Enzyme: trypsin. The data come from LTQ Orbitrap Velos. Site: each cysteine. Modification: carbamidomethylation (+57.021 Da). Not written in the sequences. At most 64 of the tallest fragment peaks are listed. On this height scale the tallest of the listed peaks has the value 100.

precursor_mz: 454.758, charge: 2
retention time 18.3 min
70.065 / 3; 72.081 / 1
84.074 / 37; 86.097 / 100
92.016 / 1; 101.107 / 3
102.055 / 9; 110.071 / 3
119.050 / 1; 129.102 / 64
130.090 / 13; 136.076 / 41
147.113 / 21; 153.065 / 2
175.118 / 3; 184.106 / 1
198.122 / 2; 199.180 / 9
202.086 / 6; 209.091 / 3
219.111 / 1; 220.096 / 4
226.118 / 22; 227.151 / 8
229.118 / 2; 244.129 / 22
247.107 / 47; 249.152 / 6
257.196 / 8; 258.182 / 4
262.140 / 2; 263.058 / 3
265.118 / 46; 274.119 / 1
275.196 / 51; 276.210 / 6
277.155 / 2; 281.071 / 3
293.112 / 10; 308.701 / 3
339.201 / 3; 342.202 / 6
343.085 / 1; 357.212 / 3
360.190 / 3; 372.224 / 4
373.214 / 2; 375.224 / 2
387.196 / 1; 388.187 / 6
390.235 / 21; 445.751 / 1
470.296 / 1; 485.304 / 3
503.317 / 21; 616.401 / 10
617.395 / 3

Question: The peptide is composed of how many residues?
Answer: Number of residues: 7.

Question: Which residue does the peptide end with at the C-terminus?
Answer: It is lysine (K).

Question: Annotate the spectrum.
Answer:
y1	147.113
y2	262.140
y3	375.224
y4	503.317
y5	616.401
y5^2	308.701
y6^2	390.235
b2	293.112
y1-H2O	129.102
y2-H2O	244.129
y3-H2O	357.212
y4-H2O	485.304
b3-H2O	388.187
a1	102.055
a2	265.118
parent-H2O^2	445.751
internal LD	229.118
internal YL	277.155
internal LKLD	470.296
Imm-L/I	86.097
Imm-K	101.107
Imm-Y	136.076

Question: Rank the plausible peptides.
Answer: EYLKLDK
Chance of being right: 0.99

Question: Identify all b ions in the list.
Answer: b2.

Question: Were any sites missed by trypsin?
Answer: The peptide has 1, after K4.

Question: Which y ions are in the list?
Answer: y1, y2, y3, y4, y5 and y6.

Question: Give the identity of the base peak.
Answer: Peak m/z 86.097 -> Imm-L/I: the immonium ion of leucine or isoleucine.